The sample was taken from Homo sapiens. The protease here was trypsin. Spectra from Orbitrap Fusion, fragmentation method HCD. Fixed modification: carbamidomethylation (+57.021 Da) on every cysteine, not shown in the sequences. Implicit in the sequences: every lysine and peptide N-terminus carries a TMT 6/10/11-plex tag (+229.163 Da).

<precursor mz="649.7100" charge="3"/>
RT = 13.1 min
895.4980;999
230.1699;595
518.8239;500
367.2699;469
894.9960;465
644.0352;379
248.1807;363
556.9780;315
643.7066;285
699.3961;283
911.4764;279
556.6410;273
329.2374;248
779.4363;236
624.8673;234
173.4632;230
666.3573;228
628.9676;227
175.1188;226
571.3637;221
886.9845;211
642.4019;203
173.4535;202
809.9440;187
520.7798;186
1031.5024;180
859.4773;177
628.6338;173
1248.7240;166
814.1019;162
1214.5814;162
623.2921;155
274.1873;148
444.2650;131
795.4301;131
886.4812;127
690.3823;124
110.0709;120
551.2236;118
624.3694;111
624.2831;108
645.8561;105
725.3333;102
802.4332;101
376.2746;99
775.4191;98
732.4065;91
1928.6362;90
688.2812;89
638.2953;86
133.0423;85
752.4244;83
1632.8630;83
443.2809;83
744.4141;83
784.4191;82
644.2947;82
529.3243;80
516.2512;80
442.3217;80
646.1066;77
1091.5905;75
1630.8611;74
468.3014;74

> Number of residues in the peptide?
Number of residues: 11.

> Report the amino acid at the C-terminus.
Lysine [K].

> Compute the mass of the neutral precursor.
M = (m/z − 1.00728) × 3 = 1946.108 Da.

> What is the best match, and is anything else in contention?
VNQQPN(+0.98)TSDKK 0.99

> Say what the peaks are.
230.17 [whole tag]; 329.24 [b1]; 367.27 [y2^2]; 376.27 [y1]; 443.28 [b2]; 468.30 [y4^2]; 518.82 [y5^2]; 624.87 [y7^2]; 643.71 [p-H2O^3]; 644.04 [p-NH3^3]; 699.40 [b4]; 744.41 [y9-NH3^2]; 809.94 [y10^2]; 911.48 [b6]; 1214.58 [b9]; 1248.72 [y7]

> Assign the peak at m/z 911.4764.
m/z 911.4764 is labelled b6, which refers to the first 6 residues (VNQQPN), charge 1+.

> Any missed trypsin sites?
1 missed, following K10.